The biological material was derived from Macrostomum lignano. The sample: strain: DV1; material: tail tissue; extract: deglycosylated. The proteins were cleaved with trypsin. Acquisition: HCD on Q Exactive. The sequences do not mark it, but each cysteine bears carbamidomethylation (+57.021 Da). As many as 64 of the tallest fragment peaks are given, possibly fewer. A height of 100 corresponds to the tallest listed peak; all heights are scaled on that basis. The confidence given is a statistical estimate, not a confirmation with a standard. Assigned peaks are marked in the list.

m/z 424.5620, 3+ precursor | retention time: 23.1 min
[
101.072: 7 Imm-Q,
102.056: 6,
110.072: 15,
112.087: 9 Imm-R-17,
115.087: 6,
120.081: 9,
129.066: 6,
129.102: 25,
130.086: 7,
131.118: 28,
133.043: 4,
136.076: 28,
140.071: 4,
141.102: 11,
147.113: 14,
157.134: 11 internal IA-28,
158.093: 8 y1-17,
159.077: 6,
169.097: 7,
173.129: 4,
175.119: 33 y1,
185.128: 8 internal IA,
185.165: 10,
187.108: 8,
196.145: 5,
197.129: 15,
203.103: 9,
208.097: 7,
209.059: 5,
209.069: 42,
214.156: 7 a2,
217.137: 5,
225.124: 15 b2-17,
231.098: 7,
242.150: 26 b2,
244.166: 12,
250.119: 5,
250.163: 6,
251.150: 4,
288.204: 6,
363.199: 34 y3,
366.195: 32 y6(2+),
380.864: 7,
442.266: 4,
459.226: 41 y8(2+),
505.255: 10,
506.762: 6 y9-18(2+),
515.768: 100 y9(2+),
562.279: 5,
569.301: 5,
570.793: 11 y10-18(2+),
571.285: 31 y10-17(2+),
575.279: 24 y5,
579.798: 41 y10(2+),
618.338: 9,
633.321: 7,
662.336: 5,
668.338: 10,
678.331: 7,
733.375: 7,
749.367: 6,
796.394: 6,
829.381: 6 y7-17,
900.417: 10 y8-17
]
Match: IQIADRPDTSR
Match confidence: 0.99
PTMs: none
Error: +0.9 ppm
Intensity explained: 52%
Bonds covered: 7 of 10
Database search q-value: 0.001